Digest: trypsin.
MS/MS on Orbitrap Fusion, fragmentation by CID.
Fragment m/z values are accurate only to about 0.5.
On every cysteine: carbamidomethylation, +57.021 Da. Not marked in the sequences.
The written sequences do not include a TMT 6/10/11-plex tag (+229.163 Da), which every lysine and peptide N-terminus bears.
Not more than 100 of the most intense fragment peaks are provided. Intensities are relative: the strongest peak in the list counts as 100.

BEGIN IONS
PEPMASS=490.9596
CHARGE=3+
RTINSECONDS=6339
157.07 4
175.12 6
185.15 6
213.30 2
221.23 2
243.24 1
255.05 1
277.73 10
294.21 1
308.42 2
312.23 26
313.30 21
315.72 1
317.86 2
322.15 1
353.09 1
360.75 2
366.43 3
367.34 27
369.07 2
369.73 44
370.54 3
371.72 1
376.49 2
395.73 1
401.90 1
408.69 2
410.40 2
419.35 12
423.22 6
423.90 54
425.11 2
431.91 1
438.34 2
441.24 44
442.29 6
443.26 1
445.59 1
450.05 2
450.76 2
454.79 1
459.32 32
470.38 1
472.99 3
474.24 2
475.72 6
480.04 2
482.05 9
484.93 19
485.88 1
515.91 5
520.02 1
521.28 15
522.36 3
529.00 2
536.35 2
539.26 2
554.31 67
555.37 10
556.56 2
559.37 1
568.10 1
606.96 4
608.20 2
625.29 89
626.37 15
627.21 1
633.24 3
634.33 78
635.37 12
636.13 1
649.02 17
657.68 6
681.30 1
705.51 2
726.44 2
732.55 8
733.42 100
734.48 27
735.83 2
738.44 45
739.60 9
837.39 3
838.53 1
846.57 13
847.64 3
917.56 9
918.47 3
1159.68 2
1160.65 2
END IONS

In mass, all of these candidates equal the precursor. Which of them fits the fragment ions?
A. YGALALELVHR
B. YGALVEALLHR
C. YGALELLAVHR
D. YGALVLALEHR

D
b and y ions matched to peaks: 12 for A, 16 for B, 12 for C and 22 for D.

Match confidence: 99%
Labelled peaks: y1 175.12, y4(2+) 277.73, y2 312.23, y6-18(2+) 360.75, b5(2+) 367.34, y6(2+) 369.73, y7(2+) 419.35, y3-18 423.22, b6(2+) 423.90, y3 441.24, y3 isotope 442.29, b7(2+) 459.32, y8(2+) 475.72, p-18(3+) 484.93, b8(2+) 515.91, b3 521.28, b3 isotope 522.36, y4 554.31, y4 isotope 555.37, y5 625.29, y5 isotope 626.37, b4 634.33, b4 isotope 635.37, b10(2+) 649.02, b5 733.42, b5 isotope 734.48, y6 738.44, y6 isotope 739.60, y7 837.39, y7 isotope 838.53, b6 846.57, b6 isotope 847.64, b7 917.56, b7 isotope 918.47